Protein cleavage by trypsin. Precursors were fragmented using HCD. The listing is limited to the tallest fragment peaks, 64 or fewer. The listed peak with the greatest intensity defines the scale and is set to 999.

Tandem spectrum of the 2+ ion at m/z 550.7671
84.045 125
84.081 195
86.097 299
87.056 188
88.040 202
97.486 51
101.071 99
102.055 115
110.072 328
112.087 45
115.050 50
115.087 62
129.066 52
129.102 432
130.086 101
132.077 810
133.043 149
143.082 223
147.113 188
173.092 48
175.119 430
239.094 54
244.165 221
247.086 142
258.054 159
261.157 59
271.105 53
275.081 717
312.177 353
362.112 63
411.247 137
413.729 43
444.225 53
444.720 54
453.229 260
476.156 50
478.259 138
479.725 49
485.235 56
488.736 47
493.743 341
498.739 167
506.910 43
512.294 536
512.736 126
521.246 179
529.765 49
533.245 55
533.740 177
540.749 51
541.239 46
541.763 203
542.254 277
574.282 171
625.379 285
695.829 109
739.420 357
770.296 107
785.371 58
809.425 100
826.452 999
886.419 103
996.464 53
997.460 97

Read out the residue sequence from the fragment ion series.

In neutral form, the 2+ precursor at m/z 550.7671 has a mass of 1099.520 Da.

For the y series, read from the C-terminus and start from water plus a proton (19.018):
y1 175.119: +156.101 = R
y2 312.177: +137.058 = H
y3 411.247: +99.070 = V
y4 512.294: +101.047 = T
y5 625.379: +113.085 = L/I
y6 739.420: +114.041 = N
y7 826.452: +87.032 = S
Final y -> MH+: 274.07 = tentatively C(+57.02) + N, order unknown

b series, reading in from the N-terminus, initial value a proton (1.007):
b2 275.081: +274.074 = tentatively C(+57.02) + N, order unknown
b3 362.112: +87.031 = S
b4 476.156: +114.044 = N

Together the steps give {274.074}SNLTVHR, with each open stretch written as its mass. Leu and Ile weigh the same, so both are written L.

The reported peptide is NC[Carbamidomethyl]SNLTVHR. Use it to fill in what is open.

274.074 Da is NC[Carbamidomethyl], whose residues add up to 274.074.
Calculated mass 1099.519 Da; observed 1099.520 Da.

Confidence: confident, 99%
What each peak is:
- 175.119: y1
- 312.177: y2
- 411.247: y3
- 512.294: y4
- 625.379: y5
- 739.420: y6
- 826.452: y7
- 413.729: y7(2+)
- 493.743: y8(2+)
- 275.081: b2
- 362.112: b3
- 476.156: b4
- 809.425: y7-NH3
- 485.235: y8-NH3(2+)
- 258.054: b2-NH3
- 87.056: a1
- 247.086: a2
- 541.763: parent-H2O(2+)
- 542.254: parent-NH3(2+)
- 86.097: L/I immonium
- 110.072: H immonium
- 112.087: R-NH3 immonium
- 133.043: C(cam) immonium